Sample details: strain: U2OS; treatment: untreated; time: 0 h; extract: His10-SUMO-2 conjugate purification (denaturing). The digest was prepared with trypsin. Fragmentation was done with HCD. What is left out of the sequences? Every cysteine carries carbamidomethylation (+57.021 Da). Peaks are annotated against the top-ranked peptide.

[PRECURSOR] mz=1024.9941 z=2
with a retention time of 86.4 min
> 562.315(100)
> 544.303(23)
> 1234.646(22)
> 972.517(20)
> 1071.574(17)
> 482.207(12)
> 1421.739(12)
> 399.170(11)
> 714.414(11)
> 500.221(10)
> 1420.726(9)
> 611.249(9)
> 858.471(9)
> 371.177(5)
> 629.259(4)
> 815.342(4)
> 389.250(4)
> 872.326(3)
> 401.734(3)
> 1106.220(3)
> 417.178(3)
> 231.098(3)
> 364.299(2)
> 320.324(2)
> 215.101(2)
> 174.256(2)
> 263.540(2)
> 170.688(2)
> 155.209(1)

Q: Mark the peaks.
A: {"internal TE": 231.10, "a4": 371.18, "y3": 389.25, "b4": 399.17, "internal TEW": 417.18, "b5-18": 482.21, "b5": 500.22, "b6-18": 611.25, "b6": 629.26, "y6": 714.41, "b7": 815.34, "y8": 858.47, "y9": 972.52, "y10": 1071.57, "y11": 1234.65, "y12": 1420.73, "y12 isotope": 1421.74}

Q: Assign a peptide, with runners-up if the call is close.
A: (pyro)-QMGVTEWYVNGSPIDTLR
Est. probability: 99%

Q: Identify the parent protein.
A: Protein Wiz (WIZ, O95785), residues 1068 to 1085.

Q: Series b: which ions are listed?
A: b4, b5, b6 and b7.